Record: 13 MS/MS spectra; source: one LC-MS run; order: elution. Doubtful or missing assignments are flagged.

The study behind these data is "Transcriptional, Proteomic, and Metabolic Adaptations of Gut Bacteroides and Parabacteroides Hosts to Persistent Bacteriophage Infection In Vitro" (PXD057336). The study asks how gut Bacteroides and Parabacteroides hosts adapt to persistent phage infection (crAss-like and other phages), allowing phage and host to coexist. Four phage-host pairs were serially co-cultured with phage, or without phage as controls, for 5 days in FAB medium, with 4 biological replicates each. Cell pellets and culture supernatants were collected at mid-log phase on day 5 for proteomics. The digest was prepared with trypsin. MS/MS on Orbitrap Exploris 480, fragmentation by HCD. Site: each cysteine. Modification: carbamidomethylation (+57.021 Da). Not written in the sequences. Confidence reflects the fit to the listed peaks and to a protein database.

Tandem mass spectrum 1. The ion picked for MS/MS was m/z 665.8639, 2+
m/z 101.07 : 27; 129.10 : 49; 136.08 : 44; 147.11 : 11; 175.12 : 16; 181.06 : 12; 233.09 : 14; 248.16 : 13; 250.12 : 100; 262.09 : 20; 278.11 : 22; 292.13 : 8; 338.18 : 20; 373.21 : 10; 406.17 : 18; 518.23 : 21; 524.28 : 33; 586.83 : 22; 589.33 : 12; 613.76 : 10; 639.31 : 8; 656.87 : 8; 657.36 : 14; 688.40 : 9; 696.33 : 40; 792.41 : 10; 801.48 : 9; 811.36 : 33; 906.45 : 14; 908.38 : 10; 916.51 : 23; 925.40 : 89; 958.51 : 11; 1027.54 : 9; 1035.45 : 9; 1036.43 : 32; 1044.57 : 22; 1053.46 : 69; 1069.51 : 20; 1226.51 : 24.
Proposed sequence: ASKQDLVNQVTK
Probability correct: 90%
Chemical formula: C56H99N17O20
Mass error: -9.0 ppm
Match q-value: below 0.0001
Neutral mass: 1329.713 Da
Peak annotations:
ion	m/z
y1	147.11
y2	248.16
y5	589.33
y6	688.40
y7	801.48
y8	916.51
y9	1044.57
y10++	586.83
y1-H2O	129.10
y9-NH3	1027.54
precursor-H2O++	656.87
imm Q	101.07
Probably mixed in: NYQNDGDSVYR, charge 2, m/z 665.78; its peaks: y1 175.12, b2 278.11, y2 338.18, b3 406.17, y4 524.28, y5 639.31, y6 696.33, y7 811.36, y8 925.40, y9 1053.46

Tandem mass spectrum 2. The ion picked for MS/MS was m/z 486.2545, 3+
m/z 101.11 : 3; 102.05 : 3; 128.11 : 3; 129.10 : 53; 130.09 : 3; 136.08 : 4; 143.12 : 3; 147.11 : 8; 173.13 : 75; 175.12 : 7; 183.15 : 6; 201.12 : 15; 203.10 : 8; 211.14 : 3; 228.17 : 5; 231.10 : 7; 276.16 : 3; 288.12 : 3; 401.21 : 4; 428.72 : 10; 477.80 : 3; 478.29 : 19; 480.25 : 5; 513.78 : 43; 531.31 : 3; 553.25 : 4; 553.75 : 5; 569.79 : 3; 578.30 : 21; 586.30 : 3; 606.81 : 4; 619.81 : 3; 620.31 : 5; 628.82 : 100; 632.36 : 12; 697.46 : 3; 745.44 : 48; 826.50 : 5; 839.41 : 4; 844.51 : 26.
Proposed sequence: SITEGLGAGNRPER
Probability correct: 90%
Chemical formula: C59H101N21O22
Mass error: -0.9 ppm
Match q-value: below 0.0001
Source protein: Cell division protein FtsZ (ftsZ, A0A412YLW5)
Neutral mass: 1455.742 Da
Peak annotations:
ion	m/z
y1	175.12
y3	401.21
y8++	428.72
y10++	513.78
y11++	578.30
y12++	628.82
b2	201.12
y8-NH3	839.41
y12-H2O++	619.81
y12-NH3++	620.31
a2	173.13
precursor-H2O+++	480.25
TE-CO internal	203.10
TE internal	231.10
TEG internal	288.12
imm E	102.05
Probably mixed in: KVLTAALEK, charge 2, m/z 486.81; its peaks: y1 147.11, b2 228.17, y2 276.16, y5 531.31, y6 632.36, b7 697.46, y7 745.44, b8 826.50, y8 844.51

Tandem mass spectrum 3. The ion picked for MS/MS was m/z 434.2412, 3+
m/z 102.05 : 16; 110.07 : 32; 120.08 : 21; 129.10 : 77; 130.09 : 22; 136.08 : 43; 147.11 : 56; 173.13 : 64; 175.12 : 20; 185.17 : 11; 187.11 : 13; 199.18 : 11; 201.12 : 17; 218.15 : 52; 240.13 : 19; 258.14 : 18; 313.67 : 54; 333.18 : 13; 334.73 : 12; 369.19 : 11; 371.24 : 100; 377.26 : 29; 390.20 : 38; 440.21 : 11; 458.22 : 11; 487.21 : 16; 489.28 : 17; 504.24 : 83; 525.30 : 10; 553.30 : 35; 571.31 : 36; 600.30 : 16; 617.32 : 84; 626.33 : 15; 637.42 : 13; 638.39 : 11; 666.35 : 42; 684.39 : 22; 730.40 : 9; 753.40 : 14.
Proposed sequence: EKAELILNGGEK
Probability correct: 99%
Chemical formula: C56H97N15O20
Mass error: -1.3 ppm
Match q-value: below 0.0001
Neutral mass: 1299.702 Da
Peak annotations:
ion	m/z
y1	147.11
y3	333.18
y4	390.20
y5	504.24
y6	617.32
y7	730.40
b2	258.14
b4	458.22
b5	571.31
b6	684.39
y1-H2O	129.10
y1-NH3	130.09
y5-NH3	487.21
y6-NH3	600.30
b2-H2O	240.13
b4-H2O	440.21
b5-H2O	553.30
a1	102.05

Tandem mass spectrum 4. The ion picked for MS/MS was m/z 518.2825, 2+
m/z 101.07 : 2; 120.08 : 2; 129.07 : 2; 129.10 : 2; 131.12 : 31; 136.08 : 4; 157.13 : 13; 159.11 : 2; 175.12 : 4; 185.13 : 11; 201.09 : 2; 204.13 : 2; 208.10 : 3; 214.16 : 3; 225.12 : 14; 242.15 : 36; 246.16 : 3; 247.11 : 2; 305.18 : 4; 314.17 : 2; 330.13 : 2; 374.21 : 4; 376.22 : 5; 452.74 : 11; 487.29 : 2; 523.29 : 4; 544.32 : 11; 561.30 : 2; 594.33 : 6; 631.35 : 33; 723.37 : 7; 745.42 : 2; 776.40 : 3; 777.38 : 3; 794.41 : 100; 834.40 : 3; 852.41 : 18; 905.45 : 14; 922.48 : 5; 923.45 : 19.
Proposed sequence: LQYSGLQAR
Probability correct: 99%
Chemical formula: C45H74N14O14
Mass error: -0.4 ppm
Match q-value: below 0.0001
Neutral mass: 1034.550 Da
Peak annotations:
ion	m/z
y1	175.12
y2	246.16
y3	374.21
y4	487.29
y5	544.32
y6	631.35
y7	794.41
y8	922.48
b2	242.15
y7-H2O	776.40
y7-NH3	777.38
y8-NH3	905.45
y8-H2O++	452.74
b2-NH3	225.12
a2	214.16
imm Q	101.07
imm Y	136.08
Probably mixed in: IAEEAFATGK, charge 2, m/z 518.77; its peaks: b2 185.13, y2 204.13, y3 305.18, b3 314.17, y4 376.22, y5 523.29, y6 594.33, y7 723.37, y8 852.41, y9 923.45

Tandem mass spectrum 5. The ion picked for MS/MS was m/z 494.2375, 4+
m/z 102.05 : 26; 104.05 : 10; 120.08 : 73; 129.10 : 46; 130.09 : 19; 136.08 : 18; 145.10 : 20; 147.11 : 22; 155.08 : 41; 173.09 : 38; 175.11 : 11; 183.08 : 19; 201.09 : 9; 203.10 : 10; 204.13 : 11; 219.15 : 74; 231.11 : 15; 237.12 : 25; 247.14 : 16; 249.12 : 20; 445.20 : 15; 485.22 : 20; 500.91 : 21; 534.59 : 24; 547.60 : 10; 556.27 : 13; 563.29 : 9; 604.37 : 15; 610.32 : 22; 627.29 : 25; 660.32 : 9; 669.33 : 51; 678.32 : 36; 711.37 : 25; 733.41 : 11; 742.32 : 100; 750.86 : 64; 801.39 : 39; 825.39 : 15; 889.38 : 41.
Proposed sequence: EAATTYMREGMESIKEK
Probability correct: 90%
Chemical formula: C82H136N22O30S2
Mass error: -1.3 ppm
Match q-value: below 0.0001
Neutral mass: 1972.921 Da
Peak annotations:
ion	m/z
y1	147.11
y6	733.41
y11++	669.33
y12++	750.86
y12+++	500.91
y13++	801.39
y13+++	534.59
b2	201.09
y1-H2O	129.10
y1-NH3	130.09
y11-H2O++	660.32
b2-H2O	183.08
a1	102.05
a2	173.09
imm M	104.05
imm Y	136.08

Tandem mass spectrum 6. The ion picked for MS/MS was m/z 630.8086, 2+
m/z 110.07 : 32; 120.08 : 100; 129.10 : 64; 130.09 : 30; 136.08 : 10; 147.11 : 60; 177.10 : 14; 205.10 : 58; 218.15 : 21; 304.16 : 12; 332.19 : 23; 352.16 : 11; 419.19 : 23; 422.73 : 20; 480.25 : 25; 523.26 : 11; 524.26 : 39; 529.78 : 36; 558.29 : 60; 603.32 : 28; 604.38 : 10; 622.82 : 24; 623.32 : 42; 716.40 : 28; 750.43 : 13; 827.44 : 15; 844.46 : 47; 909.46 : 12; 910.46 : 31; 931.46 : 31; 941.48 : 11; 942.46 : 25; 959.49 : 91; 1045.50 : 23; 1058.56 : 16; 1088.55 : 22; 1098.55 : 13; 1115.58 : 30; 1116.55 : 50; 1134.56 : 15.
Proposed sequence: DVHCLLYQGR
Probability correct: 60%
Neutral mass: 1259.603 Da
Peak annotations:
ion	m/z
y4	523.26
y7	909.46
b3	352.16
imm H	110.07
imm Y	136.08

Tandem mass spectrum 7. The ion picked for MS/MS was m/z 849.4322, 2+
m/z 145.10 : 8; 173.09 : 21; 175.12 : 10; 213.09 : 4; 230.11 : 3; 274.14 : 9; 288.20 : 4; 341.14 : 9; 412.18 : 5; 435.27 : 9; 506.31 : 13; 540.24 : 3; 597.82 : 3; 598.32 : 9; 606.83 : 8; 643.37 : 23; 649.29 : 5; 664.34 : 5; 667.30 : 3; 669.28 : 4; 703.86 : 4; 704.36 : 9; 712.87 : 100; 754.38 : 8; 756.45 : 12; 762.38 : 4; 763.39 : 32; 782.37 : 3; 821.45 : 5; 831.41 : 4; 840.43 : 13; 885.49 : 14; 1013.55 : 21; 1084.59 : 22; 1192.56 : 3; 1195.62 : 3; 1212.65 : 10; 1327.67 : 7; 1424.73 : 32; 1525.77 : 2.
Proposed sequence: TATPDQAQEIHAFIR
Probability correct: 99%
Chemical formula: C74H116N22O24
Mass error: -2.0 ppm
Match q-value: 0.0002
Source protein: Triosephosphate isomerase (tpiA, A0A139LST5)
Neutral mass: 1696.850 Da
Peak annotations:
ion	m/z
y1	175.12
y2	288.20
y3	435.27
y4	506.31
y5	643.37
y6	756.45
y7	885.49
y8	1013.55
y9	1084.59
y10	1212.65
y10++	606.83
y11	1327.67
y11++	664.34
y12	1424.73
y12++	712.87
y13	1525.77
y13++	763.39
b2	173.09
b3	274.14
b11	1192.56
b14++	762.38
y10-NH3	1195.62
y10-H2O++	597.82
y10-NH3++	598.32
y12-H2O++	703.86
y12-NH3++	704.36
y13-H2O++	754.38
b7-H2O	667.30
a2	145.10
precursor-H2O++	840.43
PD internal	213.09
PDQ internal	341.14
PDQA internal	412.18
PDQAQ internal	540.24
PDQAQE internal	669.28

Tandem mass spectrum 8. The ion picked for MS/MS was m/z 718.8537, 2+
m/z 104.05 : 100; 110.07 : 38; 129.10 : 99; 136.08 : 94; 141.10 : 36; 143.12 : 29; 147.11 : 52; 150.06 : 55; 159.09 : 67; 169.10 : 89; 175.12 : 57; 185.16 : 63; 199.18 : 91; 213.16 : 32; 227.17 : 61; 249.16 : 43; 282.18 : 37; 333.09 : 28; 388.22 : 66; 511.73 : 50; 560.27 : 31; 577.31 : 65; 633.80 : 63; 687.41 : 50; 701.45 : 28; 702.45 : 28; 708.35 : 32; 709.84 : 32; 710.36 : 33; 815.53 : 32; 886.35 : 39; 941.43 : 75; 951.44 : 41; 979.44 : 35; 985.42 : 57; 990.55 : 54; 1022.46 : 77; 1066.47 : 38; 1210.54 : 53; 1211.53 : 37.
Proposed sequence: LLTSPEYDWQGK
Probability correct: 90%
Chemical formula: C66H97N15O21
Mass error: -3.8 ppm
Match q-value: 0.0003
Neutral mass: 1435.693 Da
Peak annotations:
ion	m/z
y1	147.11
y8	1022.46
y8++	511.73
y10	1210.54
b2	227.17
y1-H2O	129.10
a2	199.18
precursor-H2O++	709.84
imm Y	136.08
imm W	159.09

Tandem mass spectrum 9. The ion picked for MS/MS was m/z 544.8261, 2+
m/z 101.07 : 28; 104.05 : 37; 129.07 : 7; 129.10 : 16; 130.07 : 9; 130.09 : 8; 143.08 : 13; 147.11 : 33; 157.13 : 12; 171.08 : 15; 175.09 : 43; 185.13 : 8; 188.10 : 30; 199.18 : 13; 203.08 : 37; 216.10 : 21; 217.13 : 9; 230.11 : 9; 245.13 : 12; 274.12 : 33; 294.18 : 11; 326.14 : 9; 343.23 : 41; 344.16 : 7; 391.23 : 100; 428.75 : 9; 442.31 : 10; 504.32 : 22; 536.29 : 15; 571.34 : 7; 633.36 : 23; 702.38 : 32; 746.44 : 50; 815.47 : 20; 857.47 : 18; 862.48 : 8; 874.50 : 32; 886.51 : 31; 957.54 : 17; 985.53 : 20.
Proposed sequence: ILQVFNAVGK
Probability correct: 60%
Neutral mass: 1087.638 Da
Peak annotations:
ion	m/z
y1	147.11
y8	862.48
y1-H2O	129.10
y1-NH3	130.09
a2	199.18
imm Q	101.07
Probably mixed in: MAALMEVPVK, charge 2, m/z 544.80; its peaks: b2 203.08, b3 274.12, y3 343.23, y4 442.31, y5 571.34, y6 702.38, y7 815.47, y8 886.51, y9 957.54

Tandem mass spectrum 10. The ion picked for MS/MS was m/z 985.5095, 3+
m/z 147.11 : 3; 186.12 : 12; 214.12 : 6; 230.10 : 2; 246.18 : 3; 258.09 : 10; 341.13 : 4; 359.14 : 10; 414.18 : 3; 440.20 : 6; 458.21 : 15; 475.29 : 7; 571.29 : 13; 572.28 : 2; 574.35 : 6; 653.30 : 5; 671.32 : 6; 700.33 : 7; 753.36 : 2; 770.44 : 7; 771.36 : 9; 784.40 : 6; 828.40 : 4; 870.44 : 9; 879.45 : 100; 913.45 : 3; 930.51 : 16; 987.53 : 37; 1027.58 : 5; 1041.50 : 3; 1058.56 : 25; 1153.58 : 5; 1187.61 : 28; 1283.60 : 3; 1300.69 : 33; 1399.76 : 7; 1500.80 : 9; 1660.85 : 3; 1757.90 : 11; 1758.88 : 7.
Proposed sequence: TNLKPEGGNLEPVEGYTQGSLPANVEIK
Probability correct: 60%
Neutral mass: 2953.507 Da
Peak annotations:
ion	m/z
y1	147.11
y7	770.44
y10	1027.58
b11	1153.58
Probably mixed in: NVPCTVIEAGPCVVTQVK, charge 2, m/z 986.00; its peaks: b2 214.12, y2 246.18, y4 475.29, y5 574.35, b6 671.32, b7 784.40, b8 913.45, y8 930.51, y9 987.53, b10 1041.50, y10 1058.56, y11 1187.61, y12 1300.69, y13 1399.76, y14 1500.80, y15 1660.85, y16 1757.90

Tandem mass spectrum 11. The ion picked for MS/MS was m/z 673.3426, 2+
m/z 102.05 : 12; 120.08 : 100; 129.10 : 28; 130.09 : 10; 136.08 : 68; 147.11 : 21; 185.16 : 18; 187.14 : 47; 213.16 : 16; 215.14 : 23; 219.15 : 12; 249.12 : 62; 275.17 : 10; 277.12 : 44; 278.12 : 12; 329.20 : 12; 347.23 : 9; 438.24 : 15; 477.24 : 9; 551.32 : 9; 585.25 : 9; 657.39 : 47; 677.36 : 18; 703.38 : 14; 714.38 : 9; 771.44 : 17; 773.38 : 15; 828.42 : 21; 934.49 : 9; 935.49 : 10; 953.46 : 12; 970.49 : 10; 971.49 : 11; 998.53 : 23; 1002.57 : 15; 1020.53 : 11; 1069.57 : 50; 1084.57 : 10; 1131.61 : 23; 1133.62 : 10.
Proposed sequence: FEAGLNYLYGAK
Probability correct: 99%
Chemical formula: C64H92N14O18
Mass error: -0.6 ppm
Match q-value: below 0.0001
Neutral mass: 1344.671 Da
Peak annotations:
ion	m/z
y1	147.11
y3	275.17
y4	438.24
y5	551.32
y6	714.38
y7	828.42
y9	998.53
y10	1069.57
b2	277.12
y1-H2O	129.10
y1-NH3	130.09
a2	249.12
imm E	102.05
imm F	120.08
imm Y	136.08
Probably mixed in: QGLKLEADDLYNPGGVSLK, charge 3, m/z 673.02; its peaks: y3 347.23, y7 657.39, y8 771.44, y9 934.49, b9 970.49

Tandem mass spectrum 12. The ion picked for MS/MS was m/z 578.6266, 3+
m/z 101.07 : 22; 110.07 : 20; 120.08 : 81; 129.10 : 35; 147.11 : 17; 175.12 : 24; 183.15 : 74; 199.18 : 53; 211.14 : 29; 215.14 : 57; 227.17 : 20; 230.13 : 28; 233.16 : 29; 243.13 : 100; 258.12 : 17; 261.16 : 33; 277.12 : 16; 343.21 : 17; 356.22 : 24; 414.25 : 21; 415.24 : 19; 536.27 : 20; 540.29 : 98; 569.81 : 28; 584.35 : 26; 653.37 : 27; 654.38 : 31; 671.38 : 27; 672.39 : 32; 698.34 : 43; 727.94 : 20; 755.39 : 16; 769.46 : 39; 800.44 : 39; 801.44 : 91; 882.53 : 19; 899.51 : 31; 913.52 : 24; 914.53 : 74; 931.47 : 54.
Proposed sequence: GAPILATAHMFNFSEK
Probability correct: 60%
Neutral mass: 1732.858 Da
Peak annotations:
ion	m/z
y1	147.11
y12++	698.34
y1-H2O	129.10
a2	101.07
imm H	110.07
imm F	120.08
Probably mixed in: LEIFIPNGPR, charge 2, m/z 578.33; its peaks: y1 175.12, b2 243.13, b3 356.22, y5 540.29, y6 653.37, y7 800.44

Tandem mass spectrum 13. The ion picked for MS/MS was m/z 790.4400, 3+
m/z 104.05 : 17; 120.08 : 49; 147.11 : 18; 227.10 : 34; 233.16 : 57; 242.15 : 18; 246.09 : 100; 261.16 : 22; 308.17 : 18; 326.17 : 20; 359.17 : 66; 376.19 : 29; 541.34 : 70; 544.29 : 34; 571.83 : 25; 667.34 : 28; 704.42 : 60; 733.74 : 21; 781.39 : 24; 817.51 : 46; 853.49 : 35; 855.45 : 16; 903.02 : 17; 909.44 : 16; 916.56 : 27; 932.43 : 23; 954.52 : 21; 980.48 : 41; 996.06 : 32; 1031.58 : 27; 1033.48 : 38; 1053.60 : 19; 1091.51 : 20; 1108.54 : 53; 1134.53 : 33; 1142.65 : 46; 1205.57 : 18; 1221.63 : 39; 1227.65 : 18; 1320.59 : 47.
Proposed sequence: AEIQGDKIVVSSPEVLYPVAVR
Probability correct: 90%
Chemical formula: C107H177N27O33
Mass error: -0.9 ppm
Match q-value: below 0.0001
Neutral mass: 2368.298 Da
Peak annotations:
ion	m/z
y5	541.34
y8	916.56
y10	1142.65
y10++	571.83
b8	855.45
b9	954.52
b10	1053.60
b12	1227.65
PEV internal	326.17
Probably mixed in: MNIIQAQNPFFEK, charge 2, m/z 790.40; its peaks: y1 147.11, b2 246.09, b3 359.17, y5 667.34, y6 781.39, y7 909.44, y8 980.48, y9 1108.54, y10 1221.63